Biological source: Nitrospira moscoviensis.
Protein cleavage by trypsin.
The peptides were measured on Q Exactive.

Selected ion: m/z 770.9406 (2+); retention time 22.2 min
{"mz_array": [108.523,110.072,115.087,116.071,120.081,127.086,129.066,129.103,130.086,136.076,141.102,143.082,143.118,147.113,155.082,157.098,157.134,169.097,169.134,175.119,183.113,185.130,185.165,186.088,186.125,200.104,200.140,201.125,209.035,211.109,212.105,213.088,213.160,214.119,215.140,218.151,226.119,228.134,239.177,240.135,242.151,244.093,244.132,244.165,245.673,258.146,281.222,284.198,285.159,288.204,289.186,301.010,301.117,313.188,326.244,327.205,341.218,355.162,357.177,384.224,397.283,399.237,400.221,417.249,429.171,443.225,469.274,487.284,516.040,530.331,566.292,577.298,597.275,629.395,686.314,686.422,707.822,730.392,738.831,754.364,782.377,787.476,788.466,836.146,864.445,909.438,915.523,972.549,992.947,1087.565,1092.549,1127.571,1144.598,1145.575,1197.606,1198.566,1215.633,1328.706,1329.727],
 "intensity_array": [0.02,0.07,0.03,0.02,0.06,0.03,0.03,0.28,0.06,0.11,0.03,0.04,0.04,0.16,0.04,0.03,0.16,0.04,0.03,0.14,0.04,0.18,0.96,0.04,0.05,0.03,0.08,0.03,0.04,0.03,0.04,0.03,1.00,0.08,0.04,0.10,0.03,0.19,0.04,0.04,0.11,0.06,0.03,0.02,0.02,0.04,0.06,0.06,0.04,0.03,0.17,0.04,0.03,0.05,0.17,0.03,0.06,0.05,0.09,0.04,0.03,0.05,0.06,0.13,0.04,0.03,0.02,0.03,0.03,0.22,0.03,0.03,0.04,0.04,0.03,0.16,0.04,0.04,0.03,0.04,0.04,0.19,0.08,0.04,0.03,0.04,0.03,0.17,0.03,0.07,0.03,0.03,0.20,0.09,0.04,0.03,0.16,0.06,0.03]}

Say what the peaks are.
- y1 +K, 147.11
- y2 +A, 218.15
- y3 +A, 289.19
- y4 +Q, 417.25
- y5 +L, 530.33
- y6 +V, 629.40
- y7 +G, 686.42
- y8 +T, 787.48
- y9 +Q, 915.52
- y10 +G, 972.55
- y11 +D, 1087.57
- y12 +G, 1144.60
- y13 +A, 1215.63
- y14 +I, 1328.71
- b2 +LV, 213.16
- b3 +I, 326.24
- b4 +A, 397.28
- y1-18, 129.10
- y1-17, 130.09
- y2-18, 200.14
- y2-17, 201.13
- y4-18, 399.24
- y4-17, 400.22
- y12-17, 1127.57
- a2, 185.17
- AA-28 internal, 115.09
- AG internal, 129.07
- AA internal, 143.08
- GV internal, 157.10
- IA-28 internal, 157.13
- IA internal, 185.13
- GQ internal, 186.09
- QA internal, 200.10
- TGV-18 internal, 240.14
- LQ internal, 242.15
- AGD internal, 244.09
- TGV internal, 258.15
- VIA internal, 284.20
- DGQ internal, 301.12
- LQA internal, 313.19
- VLQ internal, 341.22
- IAGD internal, 357.18
- LQAA internal, 384.22

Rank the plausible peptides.
LVIAGDGQTGVLQAAK
Reliability: 99%

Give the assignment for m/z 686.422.
m/z 686.422: y7, the last 7 residues (GVLQAAK), charge 1+.

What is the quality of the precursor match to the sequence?
The computed m/z is 770.9383; the error is therefore +3.0 ppm.

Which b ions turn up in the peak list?
b2, b3 and b4.